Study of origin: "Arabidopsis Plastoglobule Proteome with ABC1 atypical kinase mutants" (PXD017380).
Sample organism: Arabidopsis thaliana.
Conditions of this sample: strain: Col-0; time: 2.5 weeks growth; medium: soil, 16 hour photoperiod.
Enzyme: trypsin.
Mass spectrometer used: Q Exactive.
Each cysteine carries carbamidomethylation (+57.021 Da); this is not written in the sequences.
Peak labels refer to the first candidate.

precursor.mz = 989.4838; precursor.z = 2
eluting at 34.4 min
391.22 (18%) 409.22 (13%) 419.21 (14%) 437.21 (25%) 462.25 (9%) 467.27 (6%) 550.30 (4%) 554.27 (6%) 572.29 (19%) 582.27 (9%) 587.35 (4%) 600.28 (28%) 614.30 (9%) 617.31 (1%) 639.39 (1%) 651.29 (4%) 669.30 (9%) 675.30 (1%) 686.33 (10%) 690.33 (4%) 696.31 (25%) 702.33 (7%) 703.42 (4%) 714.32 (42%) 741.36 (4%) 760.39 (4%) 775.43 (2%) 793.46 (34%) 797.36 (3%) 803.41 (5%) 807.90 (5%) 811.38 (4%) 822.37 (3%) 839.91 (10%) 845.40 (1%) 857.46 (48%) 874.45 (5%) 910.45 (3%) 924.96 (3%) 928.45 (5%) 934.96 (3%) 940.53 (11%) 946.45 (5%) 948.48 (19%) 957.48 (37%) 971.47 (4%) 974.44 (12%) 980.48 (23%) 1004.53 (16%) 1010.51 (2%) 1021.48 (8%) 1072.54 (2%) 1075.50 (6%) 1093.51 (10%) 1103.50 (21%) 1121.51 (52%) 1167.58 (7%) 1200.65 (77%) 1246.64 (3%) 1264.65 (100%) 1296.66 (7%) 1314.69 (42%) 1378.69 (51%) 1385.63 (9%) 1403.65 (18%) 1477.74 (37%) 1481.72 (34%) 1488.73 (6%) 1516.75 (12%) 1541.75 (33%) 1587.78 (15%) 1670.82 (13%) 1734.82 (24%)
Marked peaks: y4+ (462.25); y8+ (760.39); y9+ (857.46); y10+ (1004.53); y11+ (1167.58); y12+ (1264.65); y13+ (1378.69); y14+ (1541.75); y15++ (839.91); y17++ (924.96); b4+ (437.21); b5+ (600.28); b6+ (714.32); b7+ (811.38); b8+ (974.44); b9+ (1121.51); b13+ (1403.65); b13++ (702.33); b14+ (1516.75); b15+ (1587.78); b16+ (1734.82); y7-CH4SO+ (639.39); y9-CH4SO+ (793.46); y10-CH4SO+ (940.53); y12-CH4SO+ (1200.65); y13-CH4SO+ (1314.69); b4-H2O+ (419.21); b5-H2O+ (582.27); b6-H2O+ (696.31); b9-H2O+ (1103.50); b13-H2O+ (1385.63); a5+ (572.29); a6+ (686.33); a8+ (946.45); a9+ (1093.51); a14+ (1488.73); prec-CH4SO++ (957.48); prec-H2O++ (980.48)
Proposed peptides:
#1 EGLHYNPYFPGGAIAM(+15.99)PK, 0.99
Monoisotopic mass: 1976.9455 Da | Mass error: +3.8 ppm | Share of listed intensity explained: 77% | Cleavages seen: 13 of 17 | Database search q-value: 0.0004 | Observed mass: 1976.953 Da | Residues whose order the peaks leave open: G2-L3, G11-A13, P17-K18